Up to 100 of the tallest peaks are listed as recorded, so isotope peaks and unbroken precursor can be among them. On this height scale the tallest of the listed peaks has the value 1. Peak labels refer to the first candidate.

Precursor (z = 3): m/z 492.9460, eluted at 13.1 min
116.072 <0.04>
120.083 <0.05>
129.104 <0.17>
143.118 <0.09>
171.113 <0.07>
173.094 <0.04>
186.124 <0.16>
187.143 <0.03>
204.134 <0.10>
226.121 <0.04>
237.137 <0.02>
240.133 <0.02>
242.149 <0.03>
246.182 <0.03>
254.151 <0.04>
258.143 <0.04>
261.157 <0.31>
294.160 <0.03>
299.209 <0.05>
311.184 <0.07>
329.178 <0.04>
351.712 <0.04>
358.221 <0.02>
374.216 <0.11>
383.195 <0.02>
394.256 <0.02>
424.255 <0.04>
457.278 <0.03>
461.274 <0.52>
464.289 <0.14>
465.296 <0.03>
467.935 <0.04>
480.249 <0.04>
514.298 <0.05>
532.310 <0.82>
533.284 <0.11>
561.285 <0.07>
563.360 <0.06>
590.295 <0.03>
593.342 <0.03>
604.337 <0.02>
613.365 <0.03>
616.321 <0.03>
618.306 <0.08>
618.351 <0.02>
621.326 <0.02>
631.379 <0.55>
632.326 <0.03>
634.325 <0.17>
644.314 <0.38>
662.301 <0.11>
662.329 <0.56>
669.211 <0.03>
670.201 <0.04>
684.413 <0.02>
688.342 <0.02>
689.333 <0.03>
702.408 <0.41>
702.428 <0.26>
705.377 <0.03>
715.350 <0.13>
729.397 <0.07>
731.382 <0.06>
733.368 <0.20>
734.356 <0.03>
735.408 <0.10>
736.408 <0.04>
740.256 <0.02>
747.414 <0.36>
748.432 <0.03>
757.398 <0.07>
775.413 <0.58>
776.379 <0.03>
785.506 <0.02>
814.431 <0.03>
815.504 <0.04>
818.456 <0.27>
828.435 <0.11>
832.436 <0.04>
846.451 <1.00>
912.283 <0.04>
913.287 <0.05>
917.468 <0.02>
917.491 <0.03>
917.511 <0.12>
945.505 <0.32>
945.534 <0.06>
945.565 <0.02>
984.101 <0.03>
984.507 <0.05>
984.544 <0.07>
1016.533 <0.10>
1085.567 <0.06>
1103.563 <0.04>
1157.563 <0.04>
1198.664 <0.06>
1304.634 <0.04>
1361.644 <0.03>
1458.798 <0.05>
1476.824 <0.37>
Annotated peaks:
204.134	y_2 +KG
261.157	y_3 +G
461.274	y_5 +SL
532.310	y_6 +A
631.379	y_7 +V
351.712	y_8^2 +A
815.504	y_9 +I
311.184	b_3 +GPR
561.285	b_5 +SY
662.329	b_6 +T
775.413	b_7 +I
846.451	b_8 +A
186.124	y_2-H2O
514.298	y_6-H2O
258.143	y_6-NH3^2
613.365	y_7-H2O
684.413	y_8-H2O
294.160	b_3-NH3
644.314	b_6-H2O
757.398	b_7-H2O
828.435	b_8-H2O
1085.567	b_11-H2O
1198.664	b_12-H2O
533.284	a_5
747.414	a_7
818.456	a_8
1476.824	p
143.118	AV-CO internal
171.113	AV internal
242.149	AVA internal
299.209	LGK internal
Proposed sequence: GPRSYTIAVASLGKG (99%)
Formula: C65H109N19O20
Precursor error: +4.4 ppm
Bond coverage: 9 of 14
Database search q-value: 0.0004
From protein: Alpha-galactosidase A (GLA, P06280)
Neutral mass: 1475.816 Da
Order not shown by the fragments: G1-R3, S4-Y5, S11-L12, K14-G15

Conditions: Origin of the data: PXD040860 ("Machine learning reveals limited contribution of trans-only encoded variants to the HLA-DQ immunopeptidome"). Sample from Homo sapiens. Recorded for this sample: run type: fraction series; strain: IHW09090; material: HLA-homozygous B lymphoblastoid cells; medium: RPMI with 15% fetal bovine serum and sodium pyruvate; extract: HLA-DQ-bound peptides (SPVL3 antibody affinity eluate); fraction: RP-HPLC fraction 20. The peptides were not produced by a protease digestion step. The measurements were made on TripleTOF 5600.